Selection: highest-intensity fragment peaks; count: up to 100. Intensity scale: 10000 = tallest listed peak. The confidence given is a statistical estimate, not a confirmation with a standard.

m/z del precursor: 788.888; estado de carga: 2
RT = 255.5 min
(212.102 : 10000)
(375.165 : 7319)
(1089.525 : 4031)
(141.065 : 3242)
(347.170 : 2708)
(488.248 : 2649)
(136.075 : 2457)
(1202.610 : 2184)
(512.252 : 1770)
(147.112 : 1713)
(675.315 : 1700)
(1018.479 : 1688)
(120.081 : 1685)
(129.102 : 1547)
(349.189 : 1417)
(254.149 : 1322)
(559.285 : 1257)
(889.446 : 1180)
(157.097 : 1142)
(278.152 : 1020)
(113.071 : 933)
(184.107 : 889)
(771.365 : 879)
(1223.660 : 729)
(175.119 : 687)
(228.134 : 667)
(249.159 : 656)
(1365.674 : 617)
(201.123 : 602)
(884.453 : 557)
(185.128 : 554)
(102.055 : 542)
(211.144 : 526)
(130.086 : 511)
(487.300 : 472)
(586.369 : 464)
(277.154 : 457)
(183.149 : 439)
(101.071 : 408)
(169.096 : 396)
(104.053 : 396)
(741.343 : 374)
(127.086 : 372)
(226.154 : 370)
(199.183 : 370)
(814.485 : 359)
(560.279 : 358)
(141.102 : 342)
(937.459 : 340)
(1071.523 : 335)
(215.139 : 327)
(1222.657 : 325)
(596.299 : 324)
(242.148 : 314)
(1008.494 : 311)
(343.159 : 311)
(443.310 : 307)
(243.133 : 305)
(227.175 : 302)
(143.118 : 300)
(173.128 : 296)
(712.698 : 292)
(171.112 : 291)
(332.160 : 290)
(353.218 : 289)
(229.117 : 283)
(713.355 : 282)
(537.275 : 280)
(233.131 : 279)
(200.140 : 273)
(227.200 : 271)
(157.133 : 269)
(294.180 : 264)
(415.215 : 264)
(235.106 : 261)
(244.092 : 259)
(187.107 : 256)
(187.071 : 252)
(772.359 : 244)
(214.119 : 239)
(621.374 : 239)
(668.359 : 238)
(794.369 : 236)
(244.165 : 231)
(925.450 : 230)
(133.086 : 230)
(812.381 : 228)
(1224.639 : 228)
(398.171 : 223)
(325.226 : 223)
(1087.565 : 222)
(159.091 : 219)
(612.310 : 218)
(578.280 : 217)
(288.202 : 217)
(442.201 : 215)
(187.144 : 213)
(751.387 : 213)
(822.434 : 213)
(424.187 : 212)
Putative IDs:
1. [Carbamyl]-PAYLAETLYYAMK, high, 99%
PTMs: carbamylation on the N-terminus
Chemical formula: C74H109N15O21S
Theoretical neutral mass: 1575.7643 Da
Matched intensity: 71%
Protein match: Annexin A5 (ANXA5, P08758)
Precursor neutral mass: 1575.761 Da
Order not shown by the fragments: T7-L8
Fragment annotation: [(147.112, "y1"), (278.152, "y2"), (349.189, "y3"), (512.252, "y4"), (675.315, "y5"), (889.446, "y7"), (1018.479, "y8"), (1089.525, "y9"), (1202.610, "y10"), (1365.674, "y11"), (141.065, "b1"), (212.102, "b2"), (375.165, "b3"), (488.248, "b4"), (559.285, "b5"), (129.102, "y1-H2O"), (130.086, "y1-NH3"), (332.160, "y3-NH3"), (1071.523, "y9-H2O"), (771.365, "b7-H2O"), (884.453, "b8-H2O"), (113.071, "a1"), (184.107, "a2"), (347.170, "a3"), (157.133, "int. LA-CO"), (185.128, "int. LA"), (187.144, "int. TL-CO"), (215.139, "int. TL"), (235.106, "int. AY"), (249.159, "int. YL-CO"), (277.154, "int. YL"), (398.171, "int. YYA"), (415.215, "int. LAET"), (102.055, "imm. E"), (104.053, "imm. M"), (136.075, "imm. Y")]

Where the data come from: The material is from Homo sapiens. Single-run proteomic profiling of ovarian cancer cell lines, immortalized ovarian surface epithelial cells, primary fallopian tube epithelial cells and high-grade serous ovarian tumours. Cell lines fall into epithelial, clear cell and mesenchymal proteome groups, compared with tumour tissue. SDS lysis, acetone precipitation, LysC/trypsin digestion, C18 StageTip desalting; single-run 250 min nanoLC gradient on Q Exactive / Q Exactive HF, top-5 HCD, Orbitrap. Recorded for this sample: material: cell line; strain: 59M. Fragmentation | HCD.